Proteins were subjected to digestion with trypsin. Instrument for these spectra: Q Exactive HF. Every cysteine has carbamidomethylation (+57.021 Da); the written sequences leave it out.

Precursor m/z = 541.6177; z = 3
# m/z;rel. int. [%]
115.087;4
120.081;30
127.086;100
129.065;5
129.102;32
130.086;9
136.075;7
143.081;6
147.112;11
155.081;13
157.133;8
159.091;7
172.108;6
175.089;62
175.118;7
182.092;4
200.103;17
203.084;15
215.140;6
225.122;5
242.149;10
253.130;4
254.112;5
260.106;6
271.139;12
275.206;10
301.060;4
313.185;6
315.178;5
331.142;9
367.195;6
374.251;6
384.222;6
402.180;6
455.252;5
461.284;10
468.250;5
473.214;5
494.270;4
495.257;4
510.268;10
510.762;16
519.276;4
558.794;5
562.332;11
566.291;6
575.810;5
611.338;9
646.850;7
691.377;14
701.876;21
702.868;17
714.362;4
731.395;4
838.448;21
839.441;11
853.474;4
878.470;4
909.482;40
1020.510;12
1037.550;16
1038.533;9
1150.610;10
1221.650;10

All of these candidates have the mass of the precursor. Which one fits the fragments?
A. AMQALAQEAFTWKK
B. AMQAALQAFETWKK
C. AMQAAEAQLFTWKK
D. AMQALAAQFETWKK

Final answer: B, AMQAALQAFETWKK. The b and y ion matches total 15 for A, 20 for B, 13 for C and 14 for D.

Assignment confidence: confident
Marked peaks: 115.087 = int(AA-CO), 120.081 = immonium F, 129.102 = y(1)-H2O, 130.086 = y(1)-NH3, 143.081 = int(AA), 147.112 = y(1), 159.091 = immonium W, 172.108 = int(QA-CO), 175.089 = a(2), 200.103 = int(QA), 203.084 = b(2), 242.149 = int(LQ), 260.106 = int(MQ), 271.139 = int(QAA), 275.206 = y(2), 313.185 = int(ALQ), 315.178 = int(WK), 331.142 = b(3), 384.222 = int(QAAL), 402.180 = b(4), 455.252 = y(7)++, 461.284 = y(3), 473.214 = b(5), 510.268 = y(8)-H2O++, 510.762 = y(8)-NH3++, 519.276 = y(8)++, 562.332 = y(4), 575.810 = y(9)++, 611.338 = y(10)++, 646.850 = y(11)++, 691.377 = y(5), 701.876 = y(12)-H2O++, 714.362 = b(7), 838.448 = y(6), 909.482 = y(7), 1020.510 = y(8)-NH3, 1037.550 = y(8), 1150.610 = y(9), 1221.650 = y(10)